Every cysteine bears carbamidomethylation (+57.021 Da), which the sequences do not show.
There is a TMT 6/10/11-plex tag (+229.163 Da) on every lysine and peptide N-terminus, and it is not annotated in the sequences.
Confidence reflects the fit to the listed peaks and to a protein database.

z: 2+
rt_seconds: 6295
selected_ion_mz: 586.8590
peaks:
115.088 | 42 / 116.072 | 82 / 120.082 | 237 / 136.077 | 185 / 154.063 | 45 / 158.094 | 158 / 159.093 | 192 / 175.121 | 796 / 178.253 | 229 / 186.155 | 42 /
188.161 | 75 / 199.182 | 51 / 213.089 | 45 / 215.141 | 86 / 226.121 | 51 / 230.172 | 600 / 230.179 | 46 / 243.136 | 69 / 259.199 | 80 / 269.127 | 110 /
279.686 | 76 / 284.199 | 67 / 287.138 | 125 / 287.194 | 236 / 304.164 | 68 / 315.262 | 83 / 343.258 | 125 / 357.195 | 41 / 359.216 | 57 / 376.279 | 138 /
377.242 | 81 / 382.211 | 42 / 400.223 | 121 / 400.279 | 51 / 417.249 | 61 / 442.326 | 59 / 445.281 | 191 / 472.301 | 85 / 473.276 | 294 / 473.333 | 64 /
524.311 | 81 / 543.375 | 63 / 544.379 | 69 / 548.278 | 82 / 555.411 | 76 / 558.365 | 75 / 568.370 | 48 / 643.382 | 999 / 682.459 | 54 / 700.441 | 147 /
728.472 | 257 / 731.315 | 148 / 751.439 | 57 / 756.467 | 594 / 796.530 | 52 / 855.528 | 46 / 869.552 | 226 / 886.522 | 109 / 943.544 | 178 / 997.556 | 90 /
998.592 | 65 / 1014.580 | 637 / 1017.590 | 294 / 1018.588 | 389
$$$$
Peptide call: GWLGILER (99%)
Molecular formula: C52[13C]4H90N13[15N]O13
Bonds covered: 6 of 7
Source protein: Putative GTP-binding protein (Dhaf_4738, B8FYY1)
Location: 250-257
Explained peaks: b4 = 643.382, y1 = 175.121, intact tag = 230.172, b5 = 756.467, b2 = 473.276, a5 = 728.472, b1 = 287.194, b6 = 869.552, Imm-W = 159.093, a2 = 445.281, y1-NH3 = 158.094, y6 = 700.441, y2-NH3 = 287.138, y3-NH3 = 400.223, y7 = 886.522, int. LE-CO = 215.141, a1 = 259.199, a3 = 558.365, int. LE = 243.136, y2 = 304.164, int. LGI = 284.199, b7 = 998.592, y3 = 417.249, int. WLG = 357.195

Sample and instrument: The sample was prepared from Desulfitobacterium hafniense DCB-2. Conditions of this sample: strain: DCB-2; material: cells; extract: OFF-Gel peptide fraction; fraction: 07. The proteins underwent trypsin digestion. Measured on Orbitrap Fusion Lumos (HCD).